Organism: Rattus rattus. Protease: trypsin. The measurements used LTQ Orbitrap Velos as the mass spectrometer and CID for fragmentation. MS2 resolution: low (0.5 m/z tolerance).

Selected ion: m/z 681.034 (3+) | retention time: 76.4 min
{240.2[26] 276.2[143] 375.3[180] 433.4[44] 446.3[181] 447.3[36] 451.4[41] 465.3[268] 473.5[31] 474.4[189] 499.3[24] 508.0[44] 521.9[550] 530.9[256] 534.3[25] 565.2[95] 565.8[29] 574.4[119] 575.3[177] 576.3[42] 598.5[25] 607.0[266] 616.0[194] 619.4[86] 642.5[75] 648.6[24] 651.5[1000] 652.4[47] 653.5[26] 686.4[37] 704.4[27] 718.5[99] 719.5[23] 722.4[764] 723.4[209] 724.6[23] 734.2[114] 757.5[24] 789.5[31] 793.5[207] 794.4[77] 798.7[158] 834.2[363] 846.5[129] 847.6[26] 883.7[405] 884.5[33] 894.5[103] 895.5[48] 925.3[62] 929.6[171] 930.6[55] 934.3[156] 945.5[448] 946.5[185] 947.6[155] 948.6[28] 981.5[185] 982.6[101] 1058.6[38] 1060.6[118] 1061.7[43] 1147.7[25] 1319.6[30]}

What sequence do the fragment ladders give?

The neutral mass calculated from the precursor m/z 681.034 and charge 3+ is 2040.080 Da.

We read the y series from the C-terminus, starting from water plus a proton (19.018):
y2 276.2: +257.2 = perhaps A + W, or C(+57.02) + P, or E + Q, or R + T (order unknown)
y3 375.3: +99.1 = V
y4 446.3: +71.0 = A
y5 575.3: +129.0 = E
y6 722.4: +147.1 = F
y7 793.5: +71.1 = A
y8 894.5: +101.0 = T
y9 981.5: +87.0 = S
What is left from the last y ion to MH+: 1059.6 = a stretch that the mass alone does not identify

The b ions, taken from the N-terminus, build up from a proton (1.007):
b1 433.4: +432.4 = Q with the terminal +304.21
b ion 619.4: +186.0 = perhaps W, or A + D, or E + G, or S + V (order unknown)
b ion 718.5: +99.1 = V
b ion 846.5: +128.0 = Q
b ion 1060.6: +214.1 = perhaps D + V, or L/I + T (order unknown)
b ion 1147.7: +87.1 = S
b ion 1319.6: +171.9 = perhaps A + T, or D + G (order unknown)

The steps fix [+304.2054]-Q<gap 186.0>VQ<gap 214.1>STAFEAV<gap 257.2>, where a mass stands for residues that they leave open.

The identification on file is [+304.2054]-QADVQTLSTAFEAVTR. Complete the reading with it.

The gap of 186.0 is AD, calculated 186.064.
The gap of 214.1 is TL, calculated 214.132.
The gap of 257.2 is TR, calculated 257.149.
Calculated mass 2040.079 Da; observed 2040.080 Da.

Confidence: 99%
Interpreted peaks: 276.2 is y2, 375.3 is y3, 433.4 is b1, 446.3 is y4, 447.3 is y4 iso1, 474.4 is b6²⁺, 530.9 is b7²⁺, 574.4 is b8²⁺, 575.3 is y5, 576.3 is y5 iso1, 598.5 is y11²⁺, 616.0 is b9-H2O²⁺, 619.4 is b3, 651.5 is b10-H2O²⁺, 704.4 is y6-H2O, 718.5 is b4, 719.5 is b4 iso1, 722.4 is y6, 723.4 is y6 iso1, 734.2 is b11²⁺, 789.5 is b12-H2O²⁺, 793.5 is y7, 794.4 is y7 iso1, 798.7 is b12²⁺, 834.2 is b13²⁺, 846.5 is b5, 847.6 is b5 iso1, 883.7 is b14²⁺, 894.5 is y8, 895.5 is y8 iso1, 929.6 is b6-H2O, 934.3 is b15²⁺, 981.5 is y9, 982.6 is y9 iso1, 1060.6 is b7, 1061.7 is b7 iso1, 1147.7 is b8, 1319.6 is b10